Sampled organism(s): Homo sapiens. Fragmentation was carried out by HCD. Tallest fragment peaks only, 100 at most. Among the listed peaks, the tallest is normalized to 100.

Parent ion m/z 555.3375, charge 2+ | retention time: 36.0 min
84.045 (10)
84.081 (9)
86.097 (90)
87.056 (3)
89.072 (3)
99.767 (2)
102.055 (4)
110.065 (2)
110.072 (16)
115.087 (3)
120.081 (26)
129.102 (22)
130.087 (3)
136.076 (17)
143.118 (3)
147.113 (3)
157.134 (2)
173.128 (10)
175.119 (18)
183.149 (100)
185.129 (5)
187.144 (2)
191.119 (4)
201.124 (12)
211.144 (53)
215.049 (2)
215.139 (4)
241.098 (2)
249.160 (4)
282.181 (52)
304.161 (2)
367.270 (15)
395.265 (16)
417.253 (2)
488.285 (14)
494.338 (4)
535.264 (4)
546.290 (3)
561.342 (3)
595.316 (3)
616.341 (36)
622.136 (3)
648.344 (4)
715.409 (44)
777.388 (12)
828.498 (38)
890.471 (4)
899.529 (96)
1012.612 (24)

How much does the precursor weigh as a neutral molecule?
It comes to 1108.660 Da, via (m/z − 1.00728) × 2.

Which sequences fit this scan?
PLALVQAIER - firm

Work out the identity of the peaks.
imm E-H2O (84.05), imm L/I (86.10), imm E (102.06), int(LA-CO) (157.13), y1 (175.12), a2 (183.15), int(LA) (185.13), b2 (211.14), b3 (282.18), y2 (304.16), a4 (367.27), b4 (395.27), y4 (488.29), b5 (494.34), y5 (616.34), y6 (715.41), y7 (828.50), y8 (899.53), y9 (1012.61)

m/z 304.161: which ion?
For m/z 304.161, the assignment is y2: the last 2 residues (ER), charge 1+.

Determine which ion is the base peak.
The signal at m/z 183.149 is annotated a2: the first 2 residues (PL), charge 1+, minus CO.